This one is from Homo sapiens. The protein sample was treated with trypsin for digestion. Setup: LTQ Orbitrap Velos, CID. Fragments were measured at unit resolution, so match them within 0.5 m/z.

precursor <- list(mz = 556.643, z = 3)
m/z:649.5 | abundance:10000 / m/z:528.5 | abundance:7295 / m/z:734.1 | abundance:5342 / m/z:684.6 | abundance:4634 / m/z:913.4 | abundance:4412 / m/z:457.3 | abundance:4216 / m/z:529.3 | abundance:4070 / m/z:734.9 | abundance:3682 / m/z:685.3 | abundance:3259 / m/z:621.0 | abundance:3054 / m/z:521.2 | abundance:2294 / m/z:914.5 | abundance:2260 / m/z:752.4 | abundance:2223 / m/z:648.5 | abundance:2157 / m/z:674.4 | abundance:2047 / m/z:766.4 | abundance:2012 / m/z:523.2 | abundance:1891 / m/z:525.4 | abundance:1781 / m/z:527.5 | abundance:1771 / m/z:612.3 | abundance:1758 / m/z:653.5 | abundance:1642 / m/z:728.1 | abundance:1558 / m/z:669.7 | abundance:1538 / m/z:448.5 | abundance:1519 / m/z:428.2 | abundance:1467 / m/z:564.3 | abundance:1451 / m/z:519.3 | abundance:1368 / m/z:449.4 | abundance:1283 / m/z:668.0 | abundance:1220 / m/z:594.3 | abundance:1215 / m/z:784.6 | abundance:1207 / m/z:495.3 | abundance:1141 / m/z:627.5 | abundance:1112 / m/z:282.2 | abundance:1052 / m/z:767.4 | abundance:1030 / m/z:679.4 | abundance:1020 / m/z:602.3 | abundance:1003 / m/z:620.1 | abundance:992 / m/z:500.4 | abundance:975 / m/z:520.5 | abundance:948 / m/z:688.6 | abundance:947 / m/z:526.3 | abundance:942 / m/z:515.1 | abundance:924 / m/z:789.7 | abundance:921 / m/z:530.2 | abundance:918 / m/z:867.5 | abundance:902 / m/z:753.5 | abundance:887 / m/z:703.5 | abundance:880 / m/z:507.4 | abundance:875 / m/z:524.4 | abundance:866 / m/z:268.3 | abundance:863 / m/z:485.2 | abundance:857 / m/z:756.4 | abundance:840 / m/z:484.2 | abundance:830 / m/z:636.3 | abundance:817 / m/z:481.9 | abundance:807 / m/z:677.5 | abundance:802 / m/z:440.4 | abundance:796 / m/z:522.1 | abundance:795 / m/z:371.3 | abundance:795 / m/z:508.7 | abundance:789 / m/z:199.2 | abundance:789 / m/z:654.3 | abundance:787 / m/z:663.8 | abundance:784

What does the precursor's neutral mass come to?
The expression (m/z − 1.00728) × 3 evaluates to 1666.907 Da.

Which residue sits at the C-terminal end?
R (arginine).

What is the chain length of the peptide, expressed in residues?
Number of residues: 16.

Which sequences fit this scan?
VTVAGLAGK[+4.0251]DPVQC[+57.0215]SR[+6.0201]
Assignment confidence: 0.99

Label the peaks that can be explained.
268.3 y(2), 752.4 y(6), 867.5 y(7), 500.4 y(8)^2, 528.5 y(9)^2, 564.3 y(10)^2, 649.5 y(12)^2, 684.6 y(13)^2, 457.3 y(13)^3, 734.1 y(14)^2, 371.3 b(4), 507.4 b(11)^2, 594.3 b(7)-H2O, 428.2 y(3) or b(5), 621.0 y(11)^2 or b(13)^2, 753.5 y(6) M+1

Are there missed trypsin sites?
Zero.

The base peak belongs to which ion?
Ion: y(12)^2. m/z: 649.5. Corresponds to the last 12 residues (GLAGKDPVQCSR), charge 2+.